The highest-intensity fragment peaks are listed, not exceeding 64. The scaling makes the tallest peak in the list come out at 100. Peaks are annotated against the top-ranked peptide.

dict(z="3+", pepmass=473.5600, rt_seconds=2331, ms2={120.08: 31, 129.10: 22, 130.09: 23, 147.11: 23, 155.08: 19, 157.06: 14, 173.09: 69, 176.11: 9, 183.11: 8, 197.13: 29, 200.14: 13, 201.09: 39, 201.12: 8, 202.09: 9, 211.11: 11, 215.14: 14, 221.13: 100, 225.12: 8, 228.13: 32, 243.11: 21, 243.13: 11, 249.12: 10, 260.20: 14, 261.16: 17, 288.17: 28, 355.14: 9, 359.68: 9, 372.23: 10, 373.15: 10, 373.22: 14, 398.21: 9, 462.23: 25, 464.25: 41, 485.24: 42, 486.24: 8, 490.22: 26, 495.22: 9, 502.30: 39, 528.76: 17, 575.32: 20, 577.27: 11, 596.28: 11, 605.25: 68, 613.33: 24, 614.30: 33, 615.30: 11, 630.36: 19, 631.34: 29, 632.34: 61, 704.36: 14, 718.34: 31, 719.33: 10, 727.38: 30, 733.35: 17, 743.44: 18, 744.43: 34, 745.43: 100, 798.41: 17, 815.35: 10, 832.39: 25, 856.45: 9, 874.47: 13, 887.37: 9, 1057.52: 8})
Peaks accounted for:
147.11,y1
261.16,y2
398.21,y3
485.24,y4
727.38,y6
798.41,y7
528.76,y10²⁺
249.12,b2
129.10,y1-H2O
130.09,y1-NH3
596.28,y5-H2O
577.27,y11-NH3²⁺
221.13,a2
243.11,GNA internal
120.08,immonium F
Interpretation: TFNSGNALESHNK (high)
Modifications: none
Error: -0.3 ppm
Order not shown by the fragments: T1-F2, S4-N6, L8-E9

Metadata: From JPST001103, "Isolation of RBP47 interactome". Organism(s): Arabidopsis thaliana. The proteins had been digested by trypsin. Note that the instrument was LTQ Orbitrap.